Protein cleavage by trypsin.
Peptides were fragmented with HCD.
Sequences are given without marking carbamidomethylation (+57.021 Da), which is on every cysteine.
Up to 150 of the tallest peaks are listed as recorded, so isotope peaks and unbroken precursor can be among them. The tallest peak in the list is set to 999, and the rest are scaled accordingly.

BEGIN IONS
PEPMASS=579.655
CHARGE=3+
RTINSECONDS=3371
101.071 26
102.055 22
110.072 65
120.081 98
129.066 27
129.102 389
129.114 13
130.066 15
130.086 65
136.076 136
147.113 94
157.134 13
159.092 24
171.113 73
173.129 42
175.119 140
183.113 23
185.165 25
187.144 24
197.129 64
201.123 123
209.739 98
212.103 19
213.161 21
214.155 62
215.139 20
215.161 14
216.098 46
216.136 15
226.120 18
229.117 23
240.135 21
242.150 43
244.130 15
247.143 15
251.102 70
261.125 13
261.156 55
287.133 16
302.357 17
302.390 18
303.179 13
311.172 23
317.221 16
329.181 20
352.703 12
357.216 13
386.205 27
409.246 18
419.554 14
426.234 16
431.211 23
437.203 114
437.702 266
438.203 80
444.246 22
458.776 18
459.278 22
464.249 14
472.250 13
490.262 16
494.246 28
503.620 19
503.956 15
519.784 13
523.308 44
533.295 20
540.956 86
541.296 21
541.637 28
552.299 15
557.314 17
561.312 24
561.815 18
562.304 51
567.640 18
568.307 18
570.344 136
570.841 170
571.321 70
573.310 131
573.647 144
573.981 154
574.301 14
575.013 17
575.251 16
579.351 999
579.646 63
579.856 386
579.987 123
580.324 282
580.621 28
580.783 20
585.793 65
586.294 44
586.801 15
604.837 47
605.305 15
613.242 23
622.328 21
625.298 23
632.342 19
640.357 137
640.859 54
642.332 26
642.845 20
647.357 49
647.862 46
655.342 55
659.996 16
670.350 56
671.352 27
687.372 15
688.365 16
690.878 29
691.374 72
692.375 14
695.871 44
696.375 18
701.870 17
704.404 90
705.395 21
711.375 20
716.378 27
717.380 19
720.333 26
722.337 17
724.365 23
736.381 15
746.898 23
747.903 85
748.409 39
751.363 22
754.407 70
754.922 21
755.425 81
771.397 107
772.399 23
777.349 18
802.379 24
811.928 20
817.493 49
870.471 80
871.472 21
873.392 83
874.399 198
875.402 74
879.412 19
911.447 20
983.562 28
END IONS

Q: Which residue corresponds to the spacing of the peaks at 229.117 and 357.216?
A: The residue matching the gap of 128.099 is lysine (K), residue mass 128.095.

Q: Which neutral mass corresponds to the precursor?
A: 1735.943 Da, the result of (m/z minus 1.00728) times 3.

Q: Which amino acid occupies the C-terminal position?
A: Lysine (K)

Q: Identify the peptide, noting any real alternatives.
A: DLKSPNVLVTHTDAVK 0.99

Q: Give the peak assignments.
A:
129.102,y1-H2O
201.123,a2
771.397,y7
147.113,y1
870.471,y8
754.407,b7
130.086,y1-NH3
110.072,imm H
670.350,y6
655.342,b6
647.357,y12++
647.862,y12++ isotope
690.878,y13++
983.562,y9
671.352,y6 isotope
386.205,y7++
229.117,b2
772.399,y7 isotope
444.246,b4
871.472,y8 isotope
754.922,y14++
533.295,y5
503.620,y14+++
701.870,b13-H2O++
317.221,y3
426.234,b4-H2O
503.956,y14+++ isotope
357.216,b3